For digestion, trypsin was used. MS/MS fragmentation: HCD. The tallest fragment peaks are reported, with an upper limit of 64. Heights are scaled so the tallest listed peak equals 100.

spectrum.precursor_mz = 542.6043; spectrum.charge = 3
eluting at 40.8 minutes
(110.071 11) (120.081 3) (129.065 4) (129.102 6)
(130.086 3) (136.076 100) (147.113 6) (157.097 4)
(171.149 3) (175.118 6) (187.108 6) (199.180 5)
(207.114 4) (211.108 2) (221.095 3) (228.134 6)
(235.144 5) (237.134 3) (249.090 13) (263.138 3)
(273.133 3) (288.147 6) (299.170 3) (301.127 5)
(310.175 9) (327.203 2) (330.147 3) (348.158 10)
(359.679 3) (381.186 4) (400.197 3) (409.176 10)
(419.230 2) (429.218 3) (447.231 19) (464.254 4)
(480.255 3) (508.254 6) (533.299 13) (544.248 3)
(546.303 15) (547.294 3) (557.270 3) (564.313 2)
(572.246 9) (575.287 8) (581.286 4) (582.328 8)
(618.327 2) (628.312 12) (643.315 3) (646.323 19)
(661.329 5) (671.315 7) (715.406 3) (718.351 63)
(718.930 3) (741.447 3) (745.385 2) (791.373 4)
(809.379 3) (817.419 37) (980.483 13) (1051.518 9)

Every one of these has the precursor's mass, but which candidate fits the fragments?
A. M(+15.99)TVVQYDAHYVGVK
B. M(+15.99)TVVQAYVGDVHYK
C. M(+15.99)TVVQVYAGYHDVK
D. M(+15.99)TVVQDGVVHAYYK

B, that is, M(+15.99)TVVQAYVGDVHYK.

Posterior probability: 99%
Peak labels: 136.076 [imm. Y], 718.351 [y6], 817.419 [y7], 646.323 [b6], 447.231 [b4], 546.303 [y4], 249.090 [b2], 980.483 [y8], 628.312 [b6-H2O], 110.071 [imm. H], 348.158 [b3], 1051.518 [y9], 310.175 [y2], 575.287 [b5], 582.328 [b6-CH4SO], 147.113 [y1], 228.134 [VQ internal], 129.102 [y1-H2O], 235.144 [YV-CO internal], 661.329 [y5], 301.127 [HY internal], 581.286 [y10-H2O(2+)], 791.373 [b7-H2O], 157.097 [VG internal], 330.147 [b3-H2O], 221.095 [a2], 557.270 [b5-H2O], 400.197 [VHY internal], 359.679 [y6(2+)], 237.134 [VH internal], 809.379 [b7], 299.170 [VQA internal], 429.218 [b4-H2O], 263.138 [YV internal], 547.294 [a5], 643.315 [y5-H2O], 130.086 [y1-NH3], 273.133 [HY-CO internal], 745.385 [b7-CH4SO], 327.203 [VVQ internal], 419.230 [a4], 618.327 [a6]